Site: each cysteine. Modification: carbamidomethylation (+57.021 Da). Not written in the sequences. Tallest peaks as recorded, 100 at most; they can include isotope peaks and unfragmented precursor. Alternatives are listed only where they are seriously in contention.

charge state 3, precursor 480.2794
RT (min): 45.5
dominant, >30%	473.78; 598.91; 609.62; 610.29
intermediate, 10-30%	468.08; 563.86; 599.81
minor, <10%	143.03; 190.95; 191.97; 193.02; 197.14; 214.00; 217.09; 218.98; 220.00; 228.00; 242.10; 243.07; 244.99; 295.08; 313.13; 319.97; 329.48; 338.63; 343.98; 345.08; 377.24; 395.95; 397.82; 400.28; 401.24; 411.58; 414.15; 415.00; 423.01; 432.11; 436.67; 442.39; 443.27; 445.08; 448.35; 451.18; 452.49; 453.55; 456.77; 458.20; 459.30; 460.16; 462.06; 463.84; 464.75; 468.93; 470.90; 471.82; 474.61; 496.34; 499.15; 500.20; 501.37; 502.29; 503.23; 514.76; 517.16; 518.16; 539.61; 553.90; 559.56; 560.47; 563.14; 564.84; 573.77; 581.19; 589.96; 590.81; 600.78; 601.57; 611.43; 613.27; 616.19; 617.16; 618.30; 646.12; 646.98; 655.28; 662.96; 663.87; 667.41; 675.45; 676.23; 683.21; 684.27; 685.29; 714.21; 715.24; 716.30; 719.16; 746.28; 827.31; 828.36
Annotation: 503.23 = y5 | 563.14 = y11^2 | 598.91 = y12^2 | 662.96 = y13^2 | 242.10 = b2 | 468.08 = b9^2 | 473.78 = parent-18^3
First choice: IKAPGFAHLAGLDK selected as M+1, 0.90; else IQVIKGNPEAEIK, 0.10
More than one sequence is compatible with the scan.
Share of listed intensity explained: 25% | Observed mass: 1437.816 Da (M+1 peak)

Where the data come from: Enzyme: trypsin. How were the ions fragmented? By CID. Fragment masses are of low resolution, good to about 0.5 m/z.